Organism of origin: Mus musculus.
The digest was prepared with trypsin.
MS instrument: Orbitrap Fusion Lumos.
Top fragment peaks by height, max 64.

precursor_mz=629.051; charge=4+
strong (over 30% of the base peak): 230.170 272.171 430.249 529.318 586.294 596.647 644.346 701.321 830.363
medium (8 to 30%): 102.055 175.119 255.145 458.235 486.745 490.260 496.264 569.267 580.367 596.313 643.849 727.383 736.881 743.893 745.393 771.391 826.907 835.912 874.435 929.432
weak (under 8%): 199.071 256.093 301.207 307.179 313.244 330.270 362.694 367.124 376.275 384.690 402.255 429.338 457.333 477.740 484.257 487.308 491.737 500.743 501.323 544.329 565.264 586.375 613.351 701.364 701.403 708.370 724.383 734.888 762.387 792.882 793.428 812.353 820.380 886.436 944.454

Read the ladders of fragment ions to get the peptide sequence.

With a charge of 4+, the precursor at m/z 629.051 amounts to 2512.175 Da as a neutral molecule.

y ladder as read from the C-terminus, with water plus a proton (19.018) as the base:
y1 175.119: +156.101 = R
y2 272.171: +97.052 = P
y(n) 458.235: +186.064 = a gap (could be W, or A + D, or E + G, in either order)
y(n) 586.294: +128.059 = Q
y(n) 701.321: +115.027 = D
y(n) 830.363: +129.042 = E
y(n) 929.432: +99.069 = V
Interval from the last y ion to the full peptide (MH+): 1583.75 = a gap, left open

Here is the b series, read from the N-terminus and starting from a proton (1.007):
b1 301.207: +300.200 = A with the terminal +229.16
b2 430.249: +129.042 = E
b3 529.318: +99.069 = V
b4 644.346: +115.028 = D
b5 745.393: +101.047 = T
b6 874.435: +129.042 = E

Joining the ladders at b 874.435 and y 929.432: 710.32 = a gap, left open

The steps fix [TMT6plex]-AEVDTE{710.32}VEDQ{186.064}PR, where a mass stands for residues that they leave open.

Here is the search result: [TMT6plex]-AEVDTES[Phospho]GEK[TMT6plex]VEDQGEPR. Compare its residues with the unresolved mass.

Gap 710.32 -> S[Phospho]GEK[TMT6plex] (710.320)
Gap 186.064 -> GE (186.064)
Total: 2512.174 Da calculated, 2512.175 Da from the precursor.

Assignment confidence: 99%
Assigned peaks:
m/z 102.06: Imm-E
m/z 175.12: y1
m/z 230.17: cleaved tag
m/z 255.15: y2-NH3
m/z 272.17: y2
m/z 301.21: b1
m/z 402.26: a2
m/z 429.34: int K[TMT6plex]V-CO
m/z 430.25: b2
m/z 457.33: int K[TMT6plex]V
m/z 458.24: y4
m/z 487.31: int EK[TMT6plex]
m/z 501.32: a3
m/z 529.32: b3
m/z 544.33: int GEK[TMT6plex]
m/z 569.27: y5-NH3
m/z 586.29: y5
m/z 586.38: int EK[TMT6plex]V
m/z 643.85: y9++
m/z 644.35: b4
m/z 701.32: y6
m/z 701.40: int K[TMT6plex]VED
m/z 708.37: y10++
m/z 727.38: b5-H2O
m/z 736.88: y11++
m/z 743.89: b10-H3PO4++
m/z 745.39: b5
m/z 771.39: y12-H3PO4++
m/z 792.88: b10++
m/z 793.43: b11-H3PO4++
m/z 812.35: y7-H2O
m/z 820.38: y12++
m/z 830.36: y7
m/z 835.91: y13-H3PO4++
m/z 874.44: b6
m/z 886.44: y14-H3PO4++
m/z 929.43: y8